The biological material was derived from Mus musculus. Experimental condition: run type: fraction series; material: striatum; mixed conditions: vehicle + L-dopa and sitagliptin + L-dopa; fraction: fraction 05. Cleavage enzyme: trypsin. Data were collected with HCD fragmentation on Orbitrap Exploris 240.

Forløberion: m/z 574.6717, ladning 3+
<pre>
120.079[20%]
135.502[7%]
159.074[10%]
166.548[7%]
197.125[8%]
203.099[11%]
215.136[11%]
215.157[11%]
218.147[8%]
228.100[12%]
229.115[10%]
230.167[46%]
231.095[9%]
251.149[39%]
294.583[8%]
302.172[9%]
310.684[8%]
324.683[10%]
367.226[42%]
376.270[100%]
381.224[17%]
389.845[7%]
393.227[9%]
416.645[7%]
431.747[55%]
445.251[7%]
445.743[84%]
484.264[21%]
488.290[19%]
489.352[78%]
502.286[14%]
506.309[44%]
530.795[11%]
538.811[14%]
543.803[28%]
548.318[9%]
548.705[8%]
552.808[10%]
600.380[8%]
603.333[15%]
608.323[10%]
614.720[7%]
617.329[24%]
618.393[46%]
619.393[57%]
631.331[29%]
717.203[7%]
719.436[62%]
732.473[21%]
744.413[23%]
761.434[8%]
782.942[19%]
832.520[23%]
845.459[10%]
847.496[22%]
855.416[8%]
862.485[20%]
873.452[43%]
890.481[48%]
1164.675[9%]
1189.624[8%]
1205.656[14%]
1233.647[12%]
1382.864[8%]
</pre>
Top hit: (tmt)-RN(deam)FLELTELK(tmt)
Probability correct: 99%
Modifications: a TMT 6/10/11-plex tag on the N-terminus, deamidation on N2 and a TMT 6/10/11-plex tag on K10
Elemental formula: C73[13C]8H134N16[15N]2O22
Calculated monoisotopic mass: 1721.0129 Da
Organism: Mus musculus
Precursor neutral mass: 1720.993 Da
Peak identities: 376.270 y1; 445.743 b5(2+); 489.352 y2; 719.436 y4; 890.481 b5; 618.393 y3; 230.167 intact tag; 873.452 b5-NH3; 251.149 b2(2+); 631.331 b3-NH3; 543.803 b7-H2O(2+); 617.329 b8(2+); 744.413 b4-NH3; 832.520 y5; 484.264 b2-NH3; 120.079 Imm-F; 862.485 a5; 381.224 b4(2+); 1205.656 a8; 502.286 b6(2+); 1233.647 b8; 215.136 internal LT; 203.099 internal TE-CO; 608.323 b8-H2O(2+); 552.808 b7(2+); 324.683 b3(2+); 231.095 internal TE; 600.380 y3-H2O; 197.125 internal LT-H2O; 761.434 b4